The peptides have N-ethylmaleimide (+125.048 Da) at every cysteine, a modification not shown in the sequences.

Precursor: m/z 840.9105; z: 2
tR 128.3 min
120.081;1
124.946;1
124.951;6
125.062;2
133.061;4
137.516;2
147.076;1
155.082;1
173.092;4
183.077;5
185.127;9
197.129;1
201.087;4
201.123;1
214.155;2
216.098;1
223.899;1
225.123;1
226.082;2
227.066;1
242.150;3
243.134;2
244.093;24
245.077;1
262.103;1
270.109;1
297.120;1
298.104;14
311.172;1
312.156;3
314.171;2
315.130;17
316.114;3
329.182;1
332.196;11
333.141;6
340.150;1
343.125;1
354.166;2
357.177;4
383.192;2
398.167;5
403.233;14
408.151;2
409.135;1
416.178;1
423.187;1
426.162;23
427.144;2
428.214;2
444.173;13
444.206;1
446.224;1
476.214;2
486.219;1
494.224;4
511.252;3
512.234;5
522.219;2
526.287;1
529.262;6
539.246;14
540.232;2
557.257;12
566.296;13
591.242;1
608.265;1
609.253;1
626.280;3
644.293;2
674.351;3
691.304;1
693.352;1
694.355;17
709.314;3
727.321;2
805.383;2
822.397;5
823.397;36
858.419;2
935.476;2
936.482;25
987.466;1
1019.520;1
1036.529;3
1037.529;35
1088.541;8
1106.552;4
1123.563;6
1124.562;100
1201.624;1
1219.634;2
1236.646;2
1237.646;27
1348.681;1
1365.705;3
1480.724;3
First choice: EADQLSTLEQYAFR(+10.01) - 99%
Modified residues: a heavy SILAC label on R14 | Formula: C67[13C]6H111N15[15N]4O26 | Monoisotopic mass: 1679.8030 Da | Error: +2.0 ppm | Backbone bonds with an ion: 12 of 13 | Neutral mass: 1679.806 Da
Fragment matches: 1124.562 = y9, 823.397 = y6, 1037.529 = y8, 1237.646 = y10, 936.482 = y7, 244.093 = internal DQ, 426.162 = b4-H2O, 694.355 = y5, 315.130 = internal ADQ, 298.104 = b3-H2O, 539.246 = b5-H2O, 403.233 = y3, 566.296 = y4, 444.173 = b4, 557.257 = b5, 332.196 = y2, 185.127 = y1, 529.262 = a5, 183.077 = b2-H2O, 173.092 = a2, 201.087 = b2, 357.177 = internal DQL, 1106.552 = y9-H2O, 316.114 = b3, 1365.705 = y11, 1480.724 = y12, 674.351 = y11-H2O(2+), 242.150 = internal QL, 626.280 = b6-H2O, 428.214 = internal ADQL, 540.232 = b5-NH3, 1219.634 = y10-H2O, 727.321 = b7-H2O, 644.293 = b6, 243.134 = internal LE, 214.155 = internal QL-CO, 805.383 = y6-H2O, 427.144 = b4-NH3, 858.419 = b8, 416.178 = a4, 1348.681 = y11-NH3, 216.098 = internal DQ-CO, 201.123 = internal LS, 225.123 = internal LE-H2O, 1019.520 = y8-H2O, 987.466 = b9, 329.182 = internal QLS, 444.206 = internal DQLS, 311.172 = internal QLS-H2O, 120.081 = imm(F)

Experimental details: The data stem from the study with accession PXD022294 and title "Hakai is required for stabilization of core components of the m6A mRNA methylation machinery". Species: Drosophila melanogaster. Experimental condition: strain: S2R+; material: cells; silac mix: Hakai knockdown (heavy) vs lacZ control knockdown (light), forward. Enzyme used for proteolysis: trypsin. Fragmentation: HCD; instrument: Q Exactive Plus.